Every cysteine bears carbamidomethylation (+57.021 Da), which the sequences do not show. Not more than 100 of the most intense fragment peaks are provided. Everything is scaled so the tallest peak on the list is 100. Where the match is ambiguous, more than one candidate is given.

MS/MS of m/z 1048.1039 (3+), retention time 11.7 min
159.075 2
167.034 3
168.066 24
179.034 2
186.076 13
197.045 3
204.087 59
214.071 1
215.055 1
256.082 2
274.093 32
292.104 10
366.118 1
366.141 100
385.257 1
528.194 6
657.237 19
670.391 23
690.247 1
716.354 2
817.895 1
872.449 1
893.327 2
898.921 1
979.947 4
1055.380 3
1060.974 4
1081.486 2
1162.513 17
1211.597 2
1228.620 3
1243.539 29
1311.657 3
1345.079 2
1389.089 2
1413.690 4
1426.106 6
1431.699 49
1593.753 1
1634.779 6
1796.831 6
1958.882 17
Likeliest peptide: EN[+1913.6770]ISDPTSPLR (90%)
Chemical formula: C124H204N20O73 | Share of listed intensity explained: 81% | Cleavages seen: 3 of 10 | From protein: Immunoglobulin J chain (JCHAIN, P01591) | Position in protein: 70-80 | Precursor neutral mass: 3141.290 Da | Residues whose order the peaks leave open: E1-I3, S4-D5, P6-S8, P9-R11
Peaks accounted for: 168.066: HexNAc-2H2O oxonium | 186.076: HexNAc-H2O oxonium | 204.087: HexNAc oxonium | 274.093: NeuAc-H2O oxonium | 292.104: NeuAc oxonium | 366.141: HexHexNAc oxonium | 385.257: y3 | 528.194: Hex2HexNAc oxonium | 657.237: HexHexNAcNeuAc oxonium | 670.391: y6 | 716.354: Y1++ | 817.895: Y2++ | 872.449: y8 | 898.921: Y3++ | 979.947: Y4++ | 1060.974: Y5++ | 1228.620: Y0 | 1431.699: Y1 | 1634.779: Y2 | 1796.831: Y3 | 1958.882: Y4

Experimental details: Sample origin: Homo sapiens. Digestion: trypsin. Fragment spectra were generated by HCD and measured on Orbitrap Fusion Lumos.